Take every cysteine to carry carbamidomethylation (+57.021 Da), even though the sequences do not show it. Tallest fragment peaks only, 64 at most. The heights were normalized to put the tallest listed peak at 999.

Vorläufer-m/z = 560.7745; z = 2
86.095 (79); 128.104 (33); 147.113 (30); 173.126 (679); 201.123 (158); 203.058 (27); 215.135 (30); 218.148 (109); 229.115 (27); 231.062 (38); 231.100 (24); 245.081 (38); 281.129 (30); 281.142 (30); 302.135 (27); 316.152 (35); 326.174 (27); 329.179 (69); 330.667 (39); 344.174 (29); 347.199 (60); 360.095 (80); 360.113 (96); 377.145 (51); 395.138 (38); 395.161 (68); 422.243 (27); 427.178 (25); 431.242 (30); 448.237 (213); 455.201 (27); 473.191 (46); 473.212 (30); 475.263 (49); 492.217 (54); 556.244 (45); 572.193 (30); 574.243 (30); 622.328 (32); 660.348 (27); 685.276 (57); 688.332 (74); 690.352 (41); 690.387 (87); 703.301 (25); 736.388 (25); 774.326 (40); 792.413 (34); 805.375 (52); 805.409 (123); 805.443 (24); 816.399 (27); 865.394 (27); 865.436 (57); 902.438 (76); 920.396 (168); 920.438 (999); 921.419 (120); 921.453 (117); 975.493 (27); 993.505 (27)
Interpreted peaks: y8 920.44; a2 173.13; y4 448.24; b2 201.12; y7 805.41; y2 218.15; L/I immonium 86.10; y3-H2O 329.18; y3 347.20; int. IDDE 473.19; int. DD 231.06; b3 316.15; y1 147.11; int. TEA 302.14; int. TE 231.10
Peptide call: SIDDEITEAK
Confidence in the match: almost certain, 99%
Precursor mass error: +4.4 ppm | Bond coverage: 6 of 9 | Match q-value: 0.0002 | Organism: Homo sapiens | Precursor neutral mass: 1119.534 Da | Residues whose order the peaks leave open: S1-I2, D4-I6

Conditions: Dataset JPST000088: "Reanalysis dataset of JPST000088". Sample from Homo sapiens. Raw data were re-searched with three search engines and a combined score under target-decoy FDR control. Runs are repeated analyses of the same fibroblast line, with no experimental groups. The peptides result from digestion with trypsin. Measurements were performed with TripleTOF 5600 as the instrument.